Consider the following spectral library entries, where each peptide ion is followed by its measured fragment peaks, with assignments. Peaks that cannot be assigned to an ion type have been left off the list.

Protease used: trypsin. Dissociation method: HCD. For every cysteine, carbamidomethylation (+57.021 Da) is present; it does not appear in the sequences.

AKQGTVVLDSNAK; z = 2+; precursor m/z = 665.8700
m/z:129.102; rel:100; annotation:y_1-H2O
m/z:130.086; rel:5; annotation:y_1-NH3
m/z:147.113; rel:10; annotation:y_1
m/z:182.129; rel:4; annotation:b_2-H2O
m/z:183.113; rel:4; annotation:b_2-NH3
m/z:186.087; rel:6; annotation:internal-QG
m/z:200.139; rel:47; annotation:b_2
m/z:218.150; rel:7; annotation:y_2
m/z:287.138; rel:4; annotation:internal-QGT
m/z:310.187; rel:8; annotation:b_3-H2O
m/z:328.198; rel:22; annotation:b_3
m/z:332.193; rel:4; annotation:y_3
m/z:368.193; rel:4; annotation:b_4-NH3
m/z:419.225; rel:24; annotation:y_4
m/z:534.251; rel:16; annotation:y_5
m/z:557.298; rel:16; annotation:b_11^2+
m/z:567.330; rel:3; annotation:b_6-H2O
m/z:585.336; rel:7; annotation:b_6
m/z:630.354; rel:14; annotation:y_12^2+
m/z:647.338; rel:31; annotation:y_6
m/z:656.858; rel:13; annotation:parent-H2O^2+
m/z:684.404; rel:4; annotation:b_7
m/z:746.405; rel:32; annotation:y_7
m/z:845.473; rel:21; annotation:y_8
m/z:912.514; rel:6; annotation:b_9
m/z:946.522; rel:15; annotation:y_9
m/z:985.527; rel:7; annotation:y_10-H2O
m/z:1003.543; rel:61; annotation:y_10
m/z:1113.593; rel:13; annotation:b_11
m/z:1114.576; rel:37; annotation:y_11-NH3
m/z:1131.600; rel:40; annotation:y_11
Reliability: almost certain

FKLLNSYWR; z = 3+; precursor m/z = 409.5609
m/z:120.081; rel:75; annotation:imm. F
m/z:136.076; rel:47; annotation:imm. Y
m/z:158.092; rel:2; annotation:y_1-NH3
m/z:159.092; rel:9; annotation:imm. W
m/z:172.589; rel:6; annotation:y_2-NH3^2+
m/z:175.119; rel:26; annotation:y_1
m/z:176.120; rel:2; annotation:y_1 13C
m/z:199.179; rel:9; annotation:internal-LL-CO
m/z:202.081; rel:3; annotation:internal-NS
m/z:227.174; rel:3; annotation:internal-LL
m/z:262.634; rel:5; annotation:y_3^2+
m/z:276.171; rel:8; annotation:b_2
m/z:344.170; rel:11; annotation:y_2-NH3
m/z:355.269; rel:2; annotation:internal-KLL
m/z:361.198; rel:100; annotation:y_2
m/z:371.242; rel:2; annotation:b_3-H2O
m/z:389.251; rel:7; annotation:b_3
m/z:502.335; rel:5; annotation:b_4
m/z:524.262; rel:31; annotation:y_3
m/z:593.283; rel:2; annotation:y_4-H2O
m/z:611.294; rel:35; annotation:y_4
m/z:703.402; rel:2; annotation:b_6
m/z:707.321; rel:5; annotation:y_5-H2O
m/z:708.315; rel:2; annotation:y_5-NH3
m/z:725.332; rel:8; annotation:y_5
m/z:838.414; rel:5; annotation:y_6
Reliability: almost certain

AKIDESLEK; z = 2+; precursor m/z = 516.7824
m/z:129.102; rel:100; annotation:y_1-H2O
m/z:130.086; rel:5; annotation:y_1-NH3
m/z:147.112; rel:9; annotation:y_1
m/z:183.113; rel:5; annotation:b_2-NH3
m/z:200.139; rel:23; annotation:b_2
m/z:201.123; rel:1; annotation:internal-SL
m/z:258.145; rel:6; annotation:y_2-H2O
m/z:276.154; rel:7; annotation:y_2
m/z:295.212; rel:4; annotation:b_3-H2O
m/z:296.196; rel:1; annotation:b_3-NH3
m/z:313.223; rel:6; annotation:b_3
m/z:314.097; rel:1; annotation:internal-DES-H2O
m/z:330.165; rel:1; annotation:internal-ESL
m/z:332.109; rel:2; annotation:internal-DES
m/z:358.159; rel:1; annotation:internal-IDE
m/z:389.237; rel:1; annotation:y_3
m/z:428.245; rel:1; annotation:b_4
m/z:445.192; rel:4; annotation:internal-IDES
m/z:472.750; rel:5; annotation:y_8-NH3^2+
m/z:476.272; rel:6; annotation:y_4
m/z:481.263; rel:14; annotation:y_8^2+
m/z:486.256; rel:1; annotation:internal-KIDE
m/z:587.300; rel:2; annotation:y_5-H2O
m/z:605.312; rel:10; annotation:y_5
m/z:720.341; rel:27; annotation:y_6
m/z:815.411; rel:2; annotation:y_7-H2O
m/z:833.425; rel:71; annotation:y_7
m/z:886.456; rel:2; annotation:b_8
m/z:961.521; rel:1; annotation:y_8
Reliability: almost certain

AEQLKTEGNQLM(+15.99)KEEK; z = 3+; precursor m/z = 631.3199
m/z:129.102; rel:92; annotation:y_1-H2O
m/z:130.086; rel:27; annotation:y_1-NH3
m/z:147.113; rel:41; annotation:y_1
m/z:173.092; rel:100; annotation:a_2
m/z:201.087; rel:80; annotation:b_2
m/z:258.110; rel:7; annotation:internal-EQ
m/z:258.144; rel:29; annotation:y_2-H2O
m/z:276.156; rel:42; annotation:y_2
m/z:329.144; rel:65; annotation:b_3
m/z:387.186; rel:15; annotation:y_3-H2O
m/z:397.209; rel:13; annotation:y_6^2+
m/z:405.194; rel:14; annotation:y_3
m/z:442.228; rel:18; annotation:b_4
m/z:533.294; rel:21; annotation:y_4
m/z:546.769; rel:14; annotation:y_9^2+
m/z:550.273; rel:16; annotation:b_10^2+
m/z:609.990; rel:39; annotation:parent-CH4SO^3+
m/z:610.320; rel:55; annotation:parent-CH4SO^3+ 13C
m/z:616.334; rel:25; annotation:y_5-CH4SO
m/z:625.637; rel:16; annotation:parent-NH3^3+
m/z:661.817; rel:29; annotation:y_11^2+
m/z:680.328; rel:35; annotation:y_5
m/z:693.861; rel:24; annotation:y_12-CH4SO^2+
m/z:717.350; rel:18; annotation:y_12-NH3^2+
m/z:725.865; rel:48; annotation:y_12^2+
m/z:750.404; rel:8; annotation:y_13-CH4SO^2+
m/z:773.884; rel:13; annotation:y_13-NH3^2+
m/z:782.401; rel:44; annotation:y_13^2+
m/z:793.413; rel:29; annotation:y_6
m/z:800.398; rel:15; annotation:b_14-NH3^2+
m/z:808.896; rel:22; annotation:b_14^2+
m/z:837.422; rel:20; annotation:y_14-H2O^2+
m/z:837.921; rel:45; annotation:y_14-NH3^2+
m/z:846.441; rel:25; annotation:y_14^2+
m/z:1099.526; rel:15; annotation:b_10
m/z:1322.617; rel:7; annotation:y_11
Reliability: almost certain

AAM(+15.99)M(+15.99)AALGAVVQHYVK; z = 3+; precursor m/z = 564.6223
m/z:129.102; rel:100; annotation:y_1-H2O
m/z:130.086; rel:17; annotation:y_1-NH3
m/z:136.076; rel:46; annotation:imm. Y
m/z:143.081; rel:13; annotation:b_2
m/z:147.112; rel:62; annotation:y_1
m/z:226.117; rel:11; annotation:b_3-CH4SO
m/z:290.115; rel:13; annotation:b_3
m/z:409.240; rel:13; annotation:y_3
m/z:517.268; rel:11; annotation:y_14^3+
m/z:546.302; rel:34; annotation:y_4
m/z:592.844; rel:10; annotation:y_11^2+
m/z:657.332; rel:12; annotation:y_5-NH3
m/z:674.359; rel:38; annotation:y_5
m/z:701.881; rel:9; annotation:y_13^2+
m/z:773.429; rel:76; annotation:y_6
m/z:872.488; rel:34; annotation:y_7
m/z:1000.561; rel:53; annotation:y_9
Reliability: highly likely

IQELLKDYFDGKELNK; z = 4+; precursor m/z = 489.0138
m/z:120.081; rel:48; annotation:imm. F
m/z:129.102; rel:100; annotation:y_1-H2O
m/z:130.086; rel:19; annotation:y_1-NH3
m/z:136.076; rel:19; annotation:imm. Y
m/z:147.113; rel:31; annotation:y_1
m/z:225.123; rel:4; annotation:b_2-NH3
m/z:242.149; rel:14; annotation:b_2
m/z:261.156; rel:9; annotation:y_2
m/z:344.703; rel:40; annotation:y_6^2+
m/z:371.190; rel:8; annotation:b_3
m/z:475.751; rel:4; annotation:y_8^2+
m/z:503.283; rel:18; annotation:y_4
m/z:613.989; rel:4; annotation:y_15^3+
m/z:614.796; rel:9; annotation:y_10^2+
m/z:678.841; rel:14; annotation:y_11^2+
m/z:688.400; rel:5; annotation:y_6
m/z:735.379; rel:10; annotation:y_12^2+
m/z:803.418; rel:16; annotation:y_7
Reliability: almost certain